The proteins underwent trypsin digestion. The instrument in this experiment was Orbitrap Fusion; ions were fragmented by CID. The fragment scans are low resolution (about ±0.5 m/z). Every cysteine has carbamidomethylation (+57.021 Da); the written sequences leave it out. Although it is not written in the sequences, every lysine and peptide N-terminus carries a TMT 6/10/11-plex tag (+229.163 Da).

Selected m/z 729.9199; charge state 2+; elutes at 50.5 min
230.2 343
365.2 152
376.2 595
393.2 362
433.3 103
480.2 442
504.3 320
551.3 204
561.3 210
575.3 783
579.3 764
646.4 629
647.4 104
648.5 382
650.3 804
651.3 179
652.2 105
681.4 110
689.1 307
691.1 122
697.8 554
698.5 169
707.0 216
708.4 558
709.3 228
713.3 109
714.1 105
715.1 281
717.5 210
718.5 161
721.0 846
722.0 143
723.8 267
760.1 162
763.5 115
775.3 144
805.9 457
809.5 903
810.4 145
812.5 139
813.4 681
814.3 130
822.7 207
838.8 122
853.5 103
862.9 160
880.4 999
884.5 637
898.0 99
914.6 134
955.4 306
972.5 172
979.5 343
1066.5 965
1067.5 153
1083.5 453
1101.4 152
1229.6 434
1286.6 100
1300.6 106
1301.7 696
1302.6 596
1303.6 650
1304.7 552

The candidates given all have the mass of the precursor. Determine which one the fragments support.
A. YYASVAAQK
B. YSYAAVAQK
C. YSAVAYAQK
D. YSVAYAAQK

It is D, YSVAYAAQK.

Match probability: 99%
Marked peaks: [(376.2, "y1+"), (504.3, "y2+"), (575.3, "y3+"), (646.4, "y4+"), (809.5, "y5+"), (880.4, "y6+"), (979.5, "y7+"), (1066.5, "y8+"), (393.2, "b1+"), (480.2, "b2+"), (579.3, "b3+"), (650.3, "b4+"), (813.4, "b5+"), (884.5, "b6+"), (955.4, "b7+"), (1083.5, "b8+"), (561.3, "b3-H2O+"), (365.2, "a1+"), (551.3, "a3+"), (721.0, "prec-H2O++"), (647.4, "y4+ 13C"), (651.3, "b4+ 13C"), (810.4, "y5+ 13C"), (814.3, "b5+ 13C"), (1067.5, "y8+ 13C")]